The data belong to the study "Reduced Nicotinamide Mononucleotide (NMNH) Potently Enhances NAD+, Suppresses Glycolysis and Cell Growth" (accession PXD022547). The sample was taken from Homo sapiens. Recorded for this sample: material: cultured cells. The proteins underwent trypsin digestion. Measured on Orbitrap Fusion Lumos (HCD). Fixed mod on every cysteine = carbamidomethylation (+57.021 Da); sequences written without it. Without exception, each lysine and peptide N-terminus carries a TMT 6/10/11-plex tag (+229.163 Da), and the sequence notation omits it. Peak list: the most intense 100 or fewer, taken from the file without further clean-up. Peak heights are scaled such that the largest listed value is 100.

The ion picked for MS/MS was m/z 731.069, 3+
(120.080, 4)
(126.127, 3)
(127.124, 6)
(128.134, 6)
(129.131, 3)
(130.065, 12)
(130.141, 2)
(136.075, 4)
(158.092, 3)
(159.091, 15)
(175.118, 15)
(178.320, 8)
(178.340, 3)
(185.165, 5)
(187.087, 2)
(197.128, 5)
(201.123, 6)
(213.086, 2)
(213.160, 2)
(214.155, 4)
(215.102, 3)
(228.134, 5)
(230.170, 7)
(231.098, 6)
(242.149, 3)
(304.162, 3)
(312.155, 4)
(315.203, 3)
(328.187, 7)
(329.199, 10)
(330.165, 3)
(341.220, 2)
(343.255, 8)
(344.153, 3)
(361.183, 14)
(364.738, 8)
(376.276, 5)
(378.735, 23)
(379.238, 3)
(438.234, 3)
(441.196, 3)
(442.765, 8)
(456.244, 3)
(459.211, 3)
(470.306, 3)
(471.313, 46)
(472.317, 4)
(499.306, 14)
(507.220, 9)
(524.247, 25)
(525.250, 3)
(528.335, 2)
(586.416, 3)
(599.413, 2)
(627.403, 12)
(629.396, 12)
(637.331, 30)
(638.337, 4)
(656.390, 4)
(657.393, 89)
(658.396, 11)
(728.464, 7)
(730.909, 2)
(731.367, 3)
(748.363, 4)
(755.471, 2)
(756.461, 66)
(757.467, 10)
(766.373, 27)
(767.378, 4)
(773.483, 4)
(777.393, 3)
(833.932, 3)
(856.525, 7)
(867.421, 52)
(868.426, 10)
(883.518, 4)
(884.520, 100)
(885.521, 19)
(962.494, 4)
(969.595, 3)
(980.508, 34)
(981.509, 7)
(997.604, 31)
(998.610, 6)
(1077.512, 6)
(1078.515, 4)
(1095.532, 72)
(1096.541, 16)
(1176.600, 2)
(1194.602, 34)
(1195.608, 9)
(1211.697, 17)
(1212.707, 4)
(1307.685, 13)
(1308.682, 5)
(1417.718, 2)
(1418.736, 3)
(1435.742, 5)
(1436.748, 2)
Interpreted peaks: 126.127: reporter ion; 127.124: reporter ion; 128.134: reporter ion; 129.131: reporter ion; 130.141: reporter ion; 136.075: immonium Y; 158.092: y1-NH3; 159.091: immonium W; 175.118: y1; 185.165: int. LV-CO; 213.086: int. TE-H2O; 213.160: int. LV; 214.155: int. QL-CO; 215.102: int. VD; 228.134: int. VQ; 230.170: cleaved tag; 231.098: int. TE; 242.149: int. QL; 304.162: y2; 312.155: int. DLT-H2O; 328.187: int. LVD; 330.165: int. DLT; 341.220: int. VQL; 343.255: b1; 344.153: y3-NH3; 361.183: y3; 456.244: int. QLVD; 459.211: int. DLTE; 471.313: b2; 472.317: b2 13C; 507.220: y4-NH3; 524.247: y4; 525.250: y4 13C; 629.396: a3; 637.331: y5; 638.337: y5 13C; 657.393: b3; 658.396: b3 13C; 728.464: a4; 748.363: y6-H2O; 756.461: b4; 757.467: b4 13C; 766.373: y6; 767.378: y6 13C; 856.525: a5; 867.421: y7; 868.426: y7 13C; 884.520: b5; 885.521: b5 13C; 962.494: y8-H2O; 980.508: y8; 981.509: y8 13C; 997.604: b6; 998.610: b6 13C; 1077.512: y9-H2O; 1078.515: y9-H2O 13C; 1095.532: y9; 1096.541: y9 13C; 1176.600: y10-H2O; 1194.602: y10; 1195.608: y10 13C; 1211.697: b8; 1212.707: b8 13C; 1307.685: y11; 1308.682: y11 13C; 1435.742: y12; 1436.748: y12 13C
Match: LQWVQLVDLTEIYGER
Estimated probability: 99%
Theoretical neutral mass: 2190.1888 Da; Cleavages seen: 15 of 15; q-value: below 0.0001; Protein: General transcription factor 3C polypeptide 4 (GTF3C4, Q9UKN8); Protein positions: 200-215; Taxon: Homo sapiens; Order not shown by the fragments: none